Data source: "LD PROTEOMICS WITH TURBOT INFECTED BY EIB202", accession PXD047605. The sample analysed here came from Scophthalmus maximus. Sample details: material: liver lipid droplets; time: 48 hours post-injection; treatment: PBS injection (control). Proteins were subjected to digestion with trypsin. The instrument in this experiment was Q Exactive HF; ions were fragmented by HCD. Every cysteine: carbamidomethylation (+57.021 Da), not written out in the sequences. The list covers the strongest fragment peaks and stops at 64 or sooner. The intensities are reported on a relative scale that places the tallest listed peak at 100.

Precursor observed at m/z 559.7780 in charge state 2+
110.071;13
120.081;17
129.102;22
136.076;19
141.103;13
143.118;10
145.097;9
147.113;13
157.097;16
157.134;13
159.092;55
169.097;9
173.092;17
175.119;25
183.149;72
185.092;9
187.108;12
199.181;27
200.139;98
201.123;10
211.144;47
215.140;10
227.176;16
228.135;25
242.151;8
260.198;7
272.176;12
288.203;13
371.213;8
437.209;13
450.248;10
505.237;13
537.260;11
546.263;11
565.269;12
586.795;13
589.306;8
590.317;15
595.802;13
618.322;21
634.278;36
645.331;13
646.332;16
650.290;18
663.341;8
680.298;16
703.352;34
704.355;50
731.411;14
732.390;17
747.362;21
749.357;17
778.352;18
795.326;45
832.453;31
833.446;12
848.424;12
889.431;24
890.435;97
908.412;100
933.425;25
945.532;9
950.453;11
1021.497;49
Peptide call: PLLDDDQFR
Certainty: 99%
Could also be: none found
PTMs: none
Molecular formula: C49H75N13O17
Monoisotopic mass: 1117.5404 Da
Matched intensity: 27%
Precursor neutral mass: 1117.541 Da
Assignments: 175.12 y1, 450.25 y3, 565.27 y4, 680.30 y5, 795.33 y6, 908.41 y7, 1021.50 y8, 211.14 b2, 183.15 a2, 120.08 imm(F)